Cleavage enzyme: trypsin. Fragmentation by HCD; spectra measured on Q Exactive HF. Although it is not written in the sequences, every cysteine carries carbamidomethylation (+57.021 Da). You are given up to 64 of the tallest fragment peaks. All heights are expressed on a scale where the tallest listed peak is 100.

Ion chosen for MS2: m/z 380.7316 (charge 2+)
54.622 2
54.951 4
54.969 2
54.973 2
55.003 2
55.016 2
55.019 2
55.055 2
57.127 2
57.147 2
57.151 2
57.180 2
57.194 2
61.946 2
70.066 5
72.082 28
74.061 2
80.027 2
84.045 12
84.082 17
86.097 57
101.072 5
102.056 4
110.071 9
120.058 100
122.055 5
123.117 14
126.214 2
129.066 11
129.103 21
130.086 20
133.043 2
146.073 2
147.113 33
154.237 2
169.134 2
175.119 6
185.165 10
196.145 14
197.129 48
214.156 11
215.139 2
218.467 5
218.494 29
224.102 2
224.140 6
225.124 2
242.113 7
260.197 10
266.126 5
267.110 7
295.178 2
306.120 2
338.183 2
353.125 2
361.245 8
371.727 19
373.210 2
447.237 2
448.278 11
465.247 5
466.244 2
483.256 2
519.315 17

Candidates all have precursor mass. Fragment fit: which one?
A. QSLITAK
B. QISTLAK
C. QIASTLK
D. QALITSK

C; QIASTLK. Matched b and y ions stand at 1 for A, 2 for B, 5 for C and 2 for D.

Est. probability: 99%
Peak labels:
* 74.061 = immonium T
* 84.045 = immonium Q-NH3
* 84.082 = immonium K-NH3
* 86.097 = immonium L/I
* 101.072 = a1
* 129.103 = y1-H2O
* 130.086 = y1-NH3
* 147.113 = y1
* 214.156 = a2
* 224.140 = b2-H2O
* 225.124 = b2-NH3
* 260.197 = y2
* 295.178 = b3-H2O
* 361.245 = y3
* 371.727 = parent-H2O++
* 373.210 = internal IAST
* 448.278 = y4
* 483.256 = b5-H2O
* 519.315 = y5